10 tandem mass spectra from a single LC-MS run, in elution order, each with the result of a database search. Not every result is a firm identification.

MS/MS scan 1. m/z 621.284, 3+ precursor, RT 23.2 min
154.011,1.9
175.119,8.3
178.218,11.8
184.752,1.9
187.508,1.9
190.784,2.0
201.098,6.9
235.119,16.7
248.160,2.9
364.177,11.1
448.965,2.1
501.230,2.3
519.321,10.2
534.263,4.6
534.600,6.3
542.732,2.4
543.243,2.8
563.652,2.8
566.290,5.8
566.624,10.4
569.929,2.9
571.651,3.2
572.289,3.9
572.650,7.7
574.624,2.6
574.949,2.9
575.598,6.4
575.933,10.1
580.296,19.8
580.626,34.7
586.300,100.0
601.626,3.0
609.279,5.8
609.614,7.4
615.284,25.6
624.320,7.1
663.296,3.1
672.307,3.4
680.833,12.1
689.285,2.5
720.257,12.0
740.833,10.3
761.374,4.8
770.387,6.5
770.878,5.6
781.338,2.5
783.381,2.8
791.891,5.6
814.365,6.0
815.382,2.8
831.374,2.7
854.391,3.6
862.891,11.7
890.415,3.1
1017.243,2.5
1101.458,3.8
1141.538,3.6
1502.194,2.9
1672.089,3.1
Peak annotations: {"248.16": "y2+", "624.32": "y6+", "761.37": "y7+", "890.42": "y8+", "1141.54": "y11+", "672.31": "y12++", "740.83": "y13++", "814.37": "y14++", "543.24": "y14+++", "862.89": "y15++", "575.60": "y15+++", "235.12": "b2+", "1101.46": "b9+", "663.30": "y12-H2O++", "854.39": "y15-NH3++", "364.18": "b3-H2O+", "501.23": "b4-H2O+", "615.28": "precursor-H2O+++", "575.93": "y15+++ isotope"}
Putative peptide: HPFHW(+15.99)GGHEHSSTTTK
Conf.: 75%

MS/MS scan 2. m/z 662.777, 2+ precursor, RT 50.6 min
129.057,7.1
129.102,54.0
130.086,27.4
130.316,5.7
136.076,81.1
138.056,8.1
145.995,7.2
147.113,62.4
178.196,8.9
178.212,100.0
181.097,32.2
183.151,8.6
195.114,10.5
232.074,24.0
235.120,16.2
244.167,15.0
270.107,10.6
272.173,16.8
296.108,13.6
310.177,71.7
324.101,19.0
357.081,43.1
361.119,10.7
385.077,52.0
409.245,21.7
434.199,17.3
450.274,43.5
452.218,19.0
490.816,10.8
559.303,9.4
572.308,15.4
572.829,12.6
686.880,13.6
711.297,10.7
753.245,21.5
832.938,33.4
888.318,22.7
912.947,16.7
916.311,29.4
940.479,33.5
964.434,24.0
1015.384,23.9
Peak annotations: {"147.11": "y1+", "310.18": "y2+", "409.25": "y3+", "572.31": "y4+", "711.30": "y5+", "434.20": "y7++", "964.43": "y8+", "232.07": "b2+", "361.12": "b3+", "753.25": "b7+", "916.31": "b8+", "1015.38": "b9+", "129.10": "y1-H2O+", "130.09": "y1-NH3+", "888.32": "a8+", "136.08": "Y immonium"}
Putative peptide: AC(+57.02)EPGVDYVYK with an aluminium ion in place of three protons (+23.958 Da); the site is not settled
Conf.: 90%

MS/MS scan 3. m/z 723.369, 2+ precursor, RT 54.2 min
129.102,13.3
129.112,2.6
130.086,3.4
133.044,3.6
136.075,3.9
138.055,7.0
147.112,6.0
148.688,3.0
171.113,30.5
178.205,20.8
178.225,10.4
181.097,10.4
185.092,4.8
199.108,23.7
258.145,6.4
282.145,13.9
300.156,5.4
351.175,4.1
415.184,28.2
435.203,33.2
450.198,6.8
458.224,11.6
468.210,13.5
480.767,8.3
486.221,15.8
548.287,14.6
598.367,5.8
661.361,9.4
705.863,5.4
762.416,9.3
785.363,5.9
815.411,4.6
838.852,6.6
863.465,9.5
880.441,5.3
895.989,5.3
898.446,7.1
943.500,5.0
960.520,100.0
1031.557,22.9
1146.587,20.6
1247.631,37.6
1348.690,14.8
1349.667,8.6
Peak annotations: {"147.11": "y1+", "435.20": "y3+", "548.29": "y4+", "661.36": "y5+", "762.42": "y6+", "863.47": "y7+", "960.52": "y8+", "480.77": "y8++", "1031.56": "y9+", "1146.59": "y10+", "1247.63": "y11+", "1348.69": "y12+", "199.11": "b2+", "300.16": "b3+", "415.18": "b4+", "486.22": "b5+", "785.36": "b8+", "898.45": "b9+", "129.10": "y1-H2O+", "130.09": "y1-NH3+", "258.15": "y2-NH3+", "943.50": "y8-NH3+", "181.10": "b2-H2O+", "282.15": "b3-H2O+", "468.21": "b5-H2O+", "880.44": "b9-H2O+", "171.11": "a2+", "458.22": "a5+", "133.04": "C(cam) immonium"}
Putative peptide: PTTDAPTTLIC(+57.02)QK
Conf.: 99%

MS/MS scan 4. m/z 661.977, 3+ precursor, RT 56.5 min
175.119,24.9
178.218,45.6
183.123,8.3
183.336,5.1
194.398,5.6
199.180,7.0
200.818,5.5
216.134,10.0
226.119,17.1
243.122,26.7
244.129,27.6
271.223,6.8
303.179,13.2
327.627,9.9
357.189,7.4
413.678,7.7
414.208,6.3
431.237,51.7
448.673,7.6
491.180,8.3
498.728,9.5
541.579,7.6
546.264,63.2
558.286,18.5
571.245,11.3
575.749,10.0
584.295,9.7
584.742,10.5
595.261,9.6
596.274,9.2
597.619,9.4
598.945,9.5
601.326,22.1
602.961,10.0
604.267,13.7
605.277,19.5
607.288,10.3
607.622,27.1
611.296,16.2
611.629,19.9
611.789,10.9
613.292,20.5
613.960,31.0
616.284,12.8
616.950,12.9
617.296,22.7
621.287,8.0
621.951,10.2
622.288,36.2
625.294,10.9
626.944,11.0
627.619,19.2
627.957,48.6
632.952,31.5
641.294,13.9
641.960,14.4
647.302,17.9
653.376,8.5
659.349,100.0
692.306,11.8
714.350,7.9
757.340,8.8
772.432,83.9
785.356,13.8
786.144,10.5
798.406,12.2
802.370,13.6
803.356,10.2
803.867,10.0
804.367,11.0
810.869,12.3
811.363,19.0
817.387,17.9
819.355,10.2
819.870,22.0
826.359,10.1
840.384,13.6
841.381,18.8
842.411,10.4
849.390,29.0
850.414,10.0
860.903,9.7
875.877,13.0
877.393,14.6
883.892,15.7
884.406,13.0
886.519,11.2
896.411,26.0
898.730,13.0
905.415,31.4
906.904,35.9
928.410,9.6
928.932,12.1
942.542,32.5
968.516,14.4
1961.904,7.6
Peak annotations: -
Putative peptide: unassigned

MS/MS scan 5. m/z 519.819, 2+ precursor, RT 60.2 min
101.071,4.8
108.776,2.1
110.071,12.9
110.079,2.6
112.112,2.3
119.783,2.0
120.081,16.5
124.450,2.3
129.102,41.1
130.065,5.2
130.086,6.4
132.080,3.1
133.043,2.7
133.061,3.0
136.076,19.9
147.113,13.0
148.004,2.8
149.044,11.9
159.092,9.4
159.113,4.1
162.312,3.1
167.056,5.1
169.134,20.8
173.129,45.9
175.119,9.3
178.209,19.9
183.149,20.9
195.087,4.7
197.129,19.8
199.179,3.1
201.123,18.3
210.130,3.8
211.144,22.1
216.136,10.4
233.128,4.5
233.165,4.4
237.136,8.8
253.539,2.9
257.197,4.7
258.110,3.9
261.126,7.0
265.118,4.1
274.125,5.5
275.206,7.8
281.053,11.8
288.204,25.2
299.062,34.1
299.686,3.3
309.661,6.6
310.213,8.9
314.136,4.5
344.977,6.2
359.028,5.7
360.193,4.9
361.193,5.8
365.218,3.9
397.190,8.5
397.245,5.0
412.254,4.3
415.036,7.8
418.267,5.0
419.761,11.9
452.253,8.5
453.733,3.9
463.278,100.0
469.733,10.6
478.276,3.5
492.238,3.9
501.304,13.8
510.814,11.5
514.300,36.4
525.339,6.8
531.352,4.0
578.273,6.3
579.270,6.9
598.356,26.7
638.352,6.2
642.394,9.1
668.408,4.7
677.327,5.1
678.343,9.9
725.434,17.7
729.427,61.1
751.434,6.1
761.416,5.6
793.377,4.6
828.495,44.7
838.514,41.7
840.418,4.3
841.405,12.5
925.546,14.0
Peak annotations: {"175.12": "y1+", "288.20": "y2+", "514.30": "y4+", "642.39": "y5+", "729.43": "y6+", "365.22": "y6++", "828.50": "y7+", "925.55": "y8+", "463.28": "y8++", "211.14": "b2+", "310.21": "b3+", "397.25": "b4+", "525.34": "b5+", "751.43": "b7+", "183.15": "a2+", "510.81": "precursor-H2O++", "412.25": "PVSK internal", "638.35": "PVSKPE internal"}
Putative peptide: LPVSKPEIR
Conf.: 99%

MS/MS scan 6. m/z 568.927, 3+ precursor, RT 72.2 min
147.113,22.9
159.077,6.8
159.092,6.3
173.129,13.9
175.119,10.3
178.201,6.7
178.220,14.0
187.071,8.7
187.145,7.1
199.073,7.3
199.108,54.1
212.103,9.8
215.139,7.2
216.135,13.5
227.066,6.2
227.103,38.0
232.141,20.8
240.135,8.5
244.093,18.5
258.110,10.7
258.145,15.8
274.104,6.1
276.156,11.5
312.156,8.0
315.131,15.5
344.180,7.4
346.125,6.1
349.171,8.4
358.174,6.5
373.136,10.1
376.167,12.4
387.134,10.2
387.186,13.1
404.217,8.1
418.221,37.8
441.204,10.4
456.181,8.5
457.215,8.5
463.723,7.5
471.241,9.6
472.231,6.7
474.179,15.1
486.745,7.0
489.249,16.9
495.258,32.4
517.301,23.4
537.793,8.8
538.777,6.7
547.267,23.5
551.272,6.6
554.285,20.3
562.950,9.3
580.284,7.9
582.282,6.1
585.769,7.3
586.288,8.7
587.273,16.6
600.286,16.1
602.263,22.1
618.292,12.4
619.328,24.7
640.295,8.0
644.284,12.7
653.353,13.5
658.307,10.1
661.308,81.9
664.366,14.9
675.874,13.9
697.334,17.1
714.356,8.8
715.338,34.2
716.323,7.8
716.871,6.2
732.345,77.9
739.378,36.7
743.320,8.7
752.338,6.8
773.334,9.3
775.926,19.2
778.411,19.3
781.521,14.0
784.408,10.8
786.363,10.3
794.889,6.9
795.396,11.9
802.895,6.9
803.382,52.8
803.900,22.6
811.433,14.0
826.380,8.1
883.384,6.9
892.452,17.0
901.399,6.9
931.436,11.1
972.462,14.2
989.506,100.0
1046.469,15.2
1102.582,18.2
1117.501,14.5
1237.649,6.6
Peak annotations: {"175.12": "y1+", "232.14": "y2+", "418.22": "y3+", "547.27": "y4+", "661.31": "y5+", "732.35": "y6+", "803.38": "y7+", "931.44": "y8+", "1046.47": "y9+", "1117.50": "y10+", "258.11": "b3+", "373.14": "b4+", "587.27": "b6+", "658.31": "b7+", "773.33": "b8+", "901.40": "b9+", "644.28": "y5-NH3+", "786.36": "y7-NH3+", "457.22": "y8-H2O++", "640.30": "b7-H2O+", "883.38": "b9-H2O+", "315.13": "ADQ internal", "346.13": "EDT internal", "159.09": "W immonium"}
Putative peptide: GAEDTLADQAANEWGR picked at isotope +1
Conf.: 99%

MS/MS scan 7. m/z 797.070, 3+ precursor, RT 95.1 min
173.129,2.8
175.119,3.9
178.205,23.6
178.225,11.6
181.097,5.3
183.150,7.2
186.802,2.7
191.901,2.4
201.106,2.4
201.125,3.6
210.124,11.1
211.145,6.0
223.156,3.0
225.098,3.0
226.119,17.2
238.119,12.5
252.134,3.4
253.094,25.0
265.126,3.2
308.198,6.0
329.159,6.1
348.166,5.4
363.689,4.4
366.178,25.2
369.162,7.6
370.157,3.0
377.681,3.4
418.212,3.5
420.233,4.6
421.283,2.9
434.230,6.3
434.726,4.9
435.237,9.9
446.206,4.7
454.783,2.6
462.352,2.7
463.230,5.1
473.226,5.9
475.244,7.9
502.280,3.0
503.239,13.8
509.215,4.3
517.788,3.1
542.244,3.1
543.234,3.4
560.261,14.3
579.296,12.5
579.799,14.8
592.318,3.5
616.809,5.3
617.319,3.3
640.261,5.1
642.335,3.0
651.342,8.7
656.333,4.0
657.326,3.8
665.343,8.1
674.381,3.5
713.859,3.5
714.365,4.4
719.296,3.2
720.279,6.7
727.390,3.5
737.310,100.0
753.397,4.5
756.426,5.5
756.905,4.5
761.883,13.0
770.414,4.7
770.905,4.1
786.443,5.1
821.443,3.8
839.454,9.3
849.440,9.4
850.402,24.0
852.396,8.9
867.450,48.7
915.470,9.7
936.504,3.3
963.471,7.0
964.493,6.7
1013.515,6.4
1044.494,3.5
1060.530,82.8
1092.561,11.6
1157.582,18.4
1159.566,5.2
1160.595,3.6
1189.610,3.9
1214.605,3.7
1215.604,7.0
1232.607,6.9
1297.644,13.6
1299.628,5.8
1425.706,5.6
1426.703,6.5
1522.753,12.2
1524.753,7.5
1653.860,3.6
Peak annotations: {"175.12": "y1+", "509.22": "y4+", "640.26": "y5+", "737.31": "y6+", "369.16": "y6++", "850.40": "y7+", "963.47": "y8+", "1060.53": "y9+", "1157.58": "y10+", "579.30": "y10++", "1297.64": "y12+", "1425.71": "y13+", "1522.75": "y14+", "761.88": "y14++", "915.47": "y17++", "253.09": "b2+", "366.18": "b3+", "503.24": "b4+", "560.26": "b5+", "329.16": "b6++", "377.68": "b7++", "867.45": "b8+", "434.23": "b8++", "964.49": "b9+", "1092.56": "b10+", "1232.61": "b12+", "616.81": "b12++", "665.34": "b13++", "1426.70": "b14+", "713.86": "b14++", "770.41": "b15++", "719.30": "y6-H2O+", "720.28": "y6-NH3+", "348.17": "b3-H2O+", "542.24": "b5-H2O+", "849.44": "b8-H2O+", "1214.61": "b12-H2O+", "1215.60": "b12-NH3+", "656.33": "b13-H2O++", "225.10": "a2+", "475.24": "a4+", "839.45": "a8+", "936.50": "a9+", "181.10": "T(-18.01)P internal", "183.15": "PL-CO internal", "211.15": "PL internal", "226.12": "PQ internal", "238.12": "GT(-18.01)P internal", "252.13": "GPP internal", "308.20": "PPL internal", "421.28": "PPLL internal", "463.23": "PQGT(-18.01)P internal", "579.80": "y10++ isotope", "714.37": "b14++ isotope"}
Putative peptide: DHLHGPPLPQGT(-18.01)PPLLPMSC(+57.02)SR
Conf.: 90%

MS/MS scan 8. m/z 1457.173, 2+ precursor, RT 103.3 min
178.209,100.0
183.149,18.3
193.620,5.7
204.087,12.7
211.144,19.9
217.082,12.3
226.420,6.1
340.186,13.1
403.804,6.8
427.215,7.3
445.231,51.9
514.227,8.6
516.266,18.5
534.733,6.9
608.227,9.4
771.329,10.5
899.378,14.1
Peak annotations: {"445.23": "y4+", "516.27": "y5+", "514.23": "b4+", "771.33": "b6+", "217.08": "y2-H2O+", "340.19": "PLE internal"}
Putative peptide: EQQQQEQQQEQQQEQVQMLAPLES picked at isotope +1
Conf.: 60%

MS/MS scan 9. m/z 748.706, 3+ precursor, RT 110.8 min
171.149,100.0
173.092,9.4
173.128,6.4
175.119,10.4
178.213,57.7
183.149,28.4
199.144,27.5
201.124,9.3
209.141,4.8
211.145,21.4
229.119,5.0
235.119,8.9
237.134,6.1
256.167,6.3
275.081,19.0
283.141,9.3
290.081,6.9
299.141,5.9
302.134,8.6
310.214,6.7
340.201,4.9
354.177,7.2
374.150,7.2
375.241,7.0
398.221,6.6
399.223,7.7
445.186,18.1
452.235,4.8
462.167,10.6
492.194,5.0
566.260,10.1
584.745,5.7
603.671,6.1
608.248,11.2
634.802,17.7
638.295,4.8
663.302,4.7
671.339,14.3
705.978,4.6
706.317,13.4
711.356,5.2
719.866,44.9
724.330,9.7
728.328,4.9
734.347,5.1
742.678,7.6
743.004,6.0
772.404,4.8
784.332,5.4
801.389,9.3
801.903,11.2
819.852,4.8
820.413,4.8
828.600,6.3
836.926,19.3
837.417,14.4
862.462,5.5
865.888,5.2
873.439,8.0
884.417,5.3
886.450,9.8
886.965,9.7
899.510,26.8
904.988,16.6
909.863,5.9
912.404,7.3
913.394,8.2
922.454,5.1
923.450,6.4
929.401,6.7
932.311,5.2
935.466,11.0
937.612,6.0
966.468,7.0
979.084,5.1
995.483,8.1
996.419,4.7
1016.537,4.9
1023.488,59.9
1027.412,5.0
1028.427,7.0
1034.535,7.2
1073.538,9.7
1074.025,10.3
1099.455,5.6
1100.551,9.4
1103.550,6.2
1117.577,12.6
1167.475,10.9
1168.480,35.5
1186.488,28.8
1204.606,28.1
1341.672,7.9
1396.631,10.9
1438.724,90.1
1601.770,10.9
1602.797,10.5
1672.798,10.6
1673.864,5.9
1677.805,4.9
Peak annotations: {"175.12": "y1+", "375.24": "y3+", "899.51": "y7+", "1117.58": "y8+", "1204.61": "y9+", "1341.67": "y10+", "671.34": "y10++", "1438.72": "y11+", "719.87": "y11++", "1601.77": "y12+", "801.39": "y12++", "836.93": "y13++", "886.45": "y14++", "966.47": "y15++", "1023.49": "y17++", "199.14": "b2+", "256.17": "b3+", "1100.55": "y8-NH3+", "711.36": "y11-NH3++", "171.15": "a2+", "173.13": "IS-CO internal", "201.12": "IS internal", "235.12": "PH internal", "275.08": "GGC(+57.02) internal", "374.15": "VGGC(+57.02) internal"}
Putative peptide: VVGGC(+57.02)VAYPHSW(+31.99)PWQISLR
Conf.: 90%

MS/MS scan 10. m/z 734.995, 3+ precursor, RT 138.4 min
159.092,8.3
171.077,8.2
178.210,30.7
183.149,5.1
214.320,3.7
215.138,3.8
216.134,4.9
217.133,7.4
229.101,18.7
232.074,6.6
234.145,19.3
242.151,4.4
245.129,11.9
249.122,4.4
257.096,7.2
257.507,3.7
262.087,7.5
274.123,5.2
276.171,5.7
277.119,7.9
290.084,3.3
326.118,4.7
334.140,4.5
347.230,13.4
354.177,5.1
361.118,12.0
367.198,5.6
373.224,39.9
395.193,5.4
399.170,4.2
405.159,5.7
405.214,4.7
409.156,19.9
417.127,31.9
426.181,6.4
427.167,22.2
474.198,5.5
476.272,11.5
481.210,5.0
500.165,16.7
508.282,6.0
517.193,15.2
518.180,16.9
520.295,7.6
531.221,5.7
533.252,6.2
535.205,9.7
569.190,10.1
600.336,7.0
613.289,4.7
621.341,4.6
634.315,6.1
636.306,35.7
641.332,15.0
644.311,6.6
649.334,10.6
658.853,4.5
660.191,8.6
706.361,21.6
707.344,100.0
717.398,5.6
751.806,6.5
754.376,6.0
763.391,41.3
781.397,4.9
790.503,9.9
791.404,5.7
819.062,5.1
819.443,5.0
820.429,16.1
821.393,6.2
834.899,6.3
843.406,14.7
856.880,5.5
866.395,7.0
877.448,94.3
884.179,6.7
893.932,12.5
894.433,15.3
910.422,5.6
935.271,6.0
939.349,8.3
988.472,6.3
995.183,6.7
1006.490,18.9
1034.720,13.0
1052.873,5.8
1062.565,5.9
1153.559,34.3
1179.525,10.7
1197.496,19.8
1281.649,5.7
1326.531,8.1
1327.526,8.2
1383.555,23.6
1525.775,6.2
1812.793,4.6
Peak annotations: {"234.15": "y2+", "347.23": "y3+", "476.27": "y4+", "636.31": "y5+", "707.34": "y6+", "354.18": "y6++", "820.43": "y7+", "877.45": "y8+", "1006.49": "y9+", "1153.56": "y10+", "1281.65": "y11+", "641.33": "y11++", "1525.78": "y13+", "763.39": "y13++", "843.41": "y14++", "893.93": "y15++", "257.10": "b2+", "417.13": "b3+", "518.18": "b4+", "1197.50": "b9+", "1326.53": "b10+", "1383.56": "b11+", "216.13": "y2-H2O+", "988.47": "y9-H2O+", "834.90": "y14-NH3++", "500.17": "b4-H2O+", "660.19": "b5-H2O+", "229.10": "a2+", "217.13": "PF-CO internal", "232.07": "AC(+57.02) internal", "242.15": "GIA internal", "245.13": "PF internal", "249.12": "FE-CO internal", "262.09": "C(+57.02)T internal", "274.12": "LC(+57.02) internal", "276.17": "FK internal", "277.12": "FE internal", "290.08": "C(+57.02)E internal", "334.14": "FEG internal", "361.12": "AC(+57.02)E internal", "373.22": "PFK internal", "405.16": "C(+57.02)PF internal", "405.21": "KFE internal", "520.30": "PFKF internal", "533.25": "C(+57.02)PFK internal", "535.21": "LC(+57.02)TC(+57.02) internal", "649.33": "PFKFE internal", "706.36": "PFKFEG internal", "894.43": "y15++ isotope", "1327.53": "b10+ isotope"}
Putative peptide: C(+39.99)LC(+57.02)TC(+57.02)PFKFEGIAC(+57.02)EISK
Conf.: 75%

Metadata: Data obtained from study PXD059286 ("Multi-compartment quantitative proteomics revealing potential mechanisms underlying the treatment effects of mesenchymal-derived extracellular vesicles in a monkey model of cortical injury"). Source species: Macaca mulatta. Aged female rhesus monkeys received a cortical injury to the hand area of primary motor cortex and were given intravenous vehicle (PBS) or mesenchymal stromal cell-derived extracellular vesicles; brain tissue, CSF and plasma proteomes were profiled over time. These runs are depleted plasma collected 14 days after injury, before the second infusion, from six monkeys. High Select depletion of abundant plasma proteins, detergent-cocktail extraction, precipitation and on-pellet trypsin digestion (SEPOD); nano-LC on 65 cm CSH C18 column, 180 min gradient, Orbitrap Fusion Lumos DDA, 240k MS1, HCD MS2 in Orbitrap. Experimental condition: material: depleted plasma; health: cortical injury of primary motor cortex; time: 14 days after injury (before second infusion). Protein cleavage by trypsin. MS instrument: Orbitrap Fusion Lumos | fragmentation: HCD.